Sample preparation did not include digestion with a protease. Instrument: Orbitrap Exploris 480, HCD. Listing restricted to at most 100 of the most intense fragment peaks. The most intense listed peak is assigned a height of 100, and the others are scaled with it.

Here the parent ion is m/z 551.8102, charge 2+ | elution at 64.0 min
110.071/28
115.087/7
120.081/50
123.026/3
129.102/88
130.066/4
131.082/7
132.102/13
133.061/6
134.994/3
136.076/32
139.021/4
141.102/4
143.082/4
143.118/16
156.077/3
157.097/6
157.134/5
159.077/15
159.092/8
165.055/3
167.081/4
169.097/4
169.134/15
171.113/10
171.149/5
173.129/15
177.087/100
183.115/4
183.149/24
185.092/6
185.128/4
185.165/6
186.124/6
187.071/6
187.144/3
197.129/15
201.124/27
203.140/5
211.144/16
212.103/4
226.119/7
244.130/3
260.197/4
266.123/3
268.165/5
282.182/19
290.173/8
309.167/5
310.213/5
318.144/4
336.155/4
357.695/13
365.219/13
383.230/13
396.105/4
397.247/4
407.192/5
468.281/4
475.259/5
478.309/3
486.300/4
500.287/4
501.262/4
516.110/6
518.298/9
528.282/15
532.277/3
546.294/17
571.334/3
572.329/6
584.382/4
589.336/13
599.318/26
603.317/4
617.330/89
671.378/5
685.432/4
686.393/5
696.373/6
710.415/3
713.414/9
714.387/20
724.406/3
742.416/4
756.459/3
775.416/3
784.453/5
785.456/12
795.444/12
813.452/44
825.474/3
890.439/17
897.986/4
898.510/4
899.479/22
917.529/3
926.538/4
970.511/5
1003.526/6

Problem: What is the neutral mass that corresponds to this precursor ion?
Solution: That works out to 1101.606 Da: (m/z − 1.00728) × 2.

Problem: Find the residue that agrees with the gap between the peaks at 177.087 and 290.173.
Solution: With a residue mass of 113.084, leucine or isoleucine (L/I) matches the gap of 113.086.

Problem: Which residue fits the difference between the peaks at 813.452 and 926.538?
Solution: Gap: 113.086 | Match: leucine or isoleucine (L/I) | Residue mass: 113.084

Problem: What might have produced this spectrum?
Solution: PLATYAPVISA, 99%

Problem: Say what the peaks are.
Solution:
177.087,y2
290.173,y3
211.144,b2
282.182,b3
383.230,b4
546.294,b5
617.330,b6
714.387,b7
813.452,b8
926.538,b9
159.077,y2-H2O
468.281,y5-H2O
365.219,b4-H2O
528.282,b5-H2O
599.318,b6-H2O
696.373,b7-H2O
795.444,b8-H2O
183.149,a2
518.298,a5
589.336,a6
686.393,a7
785.456,a8
141.102,internal-AP-CO
157.134,internal-LA-CO
169.097,internal-AP
169.134,internal-PV-CO
173.129,internal-IS-CO
183.115,internal-IS-H2O
185.128,internal-LA
197.129,internal-PV
201.124,internal-IS
268.165,internal-APV
310.213,internal-PVI
318.144,internal-ATY-H2O
336.155,internal-ATY
397.247,internal-PVIS
407.192,internal-ATYA
136.076,Y immonium

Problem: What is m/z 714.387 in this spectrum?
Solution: Peak at m/z 714.387, assigned b7: the first 7 residues (PLATYAP), charge 1+.

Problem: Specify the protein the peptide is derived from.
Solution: Tubulin alpha-1A chain (TUBA1A, Q71U36, Homo sapiens), residues 268 to 278; number of other genes with the same peptide: 5.

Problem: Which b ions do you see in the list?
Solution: b2, b3, b4, b5, b6, b7, b8 and b9.